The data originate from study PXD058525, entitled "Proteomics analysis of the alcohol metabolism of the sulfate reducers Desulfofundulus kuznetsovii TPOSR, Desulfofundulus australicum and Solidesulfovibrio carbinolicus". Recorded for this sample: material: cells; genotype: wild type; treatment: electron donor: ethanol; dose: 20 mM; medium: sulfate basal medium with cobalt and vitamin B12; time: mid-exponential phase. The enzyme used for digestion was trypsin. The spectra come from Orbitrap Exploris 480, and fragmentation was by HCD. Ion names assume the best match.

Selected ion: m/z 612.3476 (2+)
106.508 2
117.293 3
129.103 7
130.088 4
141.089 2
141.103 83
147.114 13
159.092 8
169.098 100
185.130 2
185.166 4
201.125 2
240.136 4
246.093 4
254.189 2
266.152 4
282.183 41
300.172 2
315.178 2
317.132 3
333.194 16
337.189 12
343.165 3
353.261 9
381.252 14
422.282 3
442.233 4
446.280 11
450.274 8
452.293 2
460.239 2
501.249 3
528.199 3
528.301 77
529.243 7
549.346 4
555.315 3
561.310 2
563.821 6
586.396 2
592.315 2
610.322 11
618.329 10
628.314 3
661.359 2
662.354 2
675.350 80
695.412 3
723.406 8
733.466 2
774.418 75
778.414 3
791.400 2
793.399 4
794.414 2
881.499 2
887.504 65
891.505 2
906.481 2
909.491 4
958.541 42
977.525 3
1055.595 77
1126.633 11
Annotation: 147.11 is y1; 333.19 is y2; 446.28 is y3; 561.31 is y4; 618.33 is y5; 675.35 is y6; 774.42 is y7; 887.50 is y8; 958.54 is y9; 1055.60 is y10; 528.30 is y10 2+; 1126.63 is y11; 563.82 is y11 2+; 169.10 is b2; 266.15 is b3; 337.19 is b4; 450.27 is b5; 549.35 is b6; 778.41 is b9; 891.51 is b10; 129.10 is y1-H2O; 130.09 is y1-NH3; 141.10 is a2; 422.28 is a5; 185.13 is internal AL; 240.14 is internal APA; 282.18 is internal PAL; 300.17 is internal LW; 343.17 is internal GGDL; 381.25 is internal PALV; 159.09 is imm(W)
Interpretation: PAPALVGGDLWK (99%)
PTMs: none | Precursor error: +7.9 ppm | Explained intensity: 87% | Bond coverage: 11 of 11 | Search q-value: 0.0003 | Observed mass: 1222.681 Da